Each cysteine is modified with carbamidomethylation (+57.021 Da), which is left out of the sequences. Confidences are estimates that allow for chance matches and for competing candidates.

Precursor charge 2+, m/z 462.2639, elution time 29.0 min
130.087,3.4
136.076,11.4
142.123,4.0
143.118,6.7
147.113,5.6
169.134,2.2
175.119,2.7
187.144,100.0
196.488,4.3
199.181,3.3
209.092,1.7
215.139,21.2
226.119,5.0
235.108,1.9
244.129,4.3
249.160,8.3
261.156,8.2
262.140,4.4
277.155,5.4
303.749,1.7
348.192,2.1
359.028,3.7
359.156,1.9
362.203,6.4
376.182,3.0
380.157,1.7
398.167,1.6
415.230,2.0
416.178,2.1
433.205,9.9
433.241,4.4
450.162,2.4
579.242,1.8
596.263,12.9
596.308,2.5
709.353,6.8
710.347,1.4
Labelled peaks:
147.113	y1 +K
261.156	y2 +N
362.203	y3 +T
433.241	y4 +A
596.308	y5 +Y
215.139	b2 +TL
130.087	y1-NH3
244.129	y2-NH3
415.230	y4-H2O
187.144	a2
235.108	YA internal
249.160	IY-CO internal
277.155	IY internal
348.192	IYA internal
136.076	Y immonium
Peptide call: TLIYATNK 85% or TIIYATNK 10%
PTMs: none | Chemical formula: C42H70N10O13 | Calculated monoisotopic mass: 922.5124 Da | Precursor error: +0.9 ppm | Explained intensity: 69% | Backbone bonds with an ion: 6 of 7 | Residues the ladder does not order: T1-L2

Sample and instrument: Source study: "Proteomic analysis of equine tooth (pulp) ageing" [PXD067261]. Sampled organism(s): Equus caballus. Label-free proteomics of horse cheek tooth dental pulp to characterise protein changes with ageing and dental disease. Teeth came from mature adult, old healthy and diseased (apical infection) horses, with old healthy teeth as age-matched controls for disease. The sample: material: dental pulp of cheek tooth; extract: guanidine hydrochloride extract. Digestion protease: trypsin. Measurements were performed with Q Exactive HF as the instrument.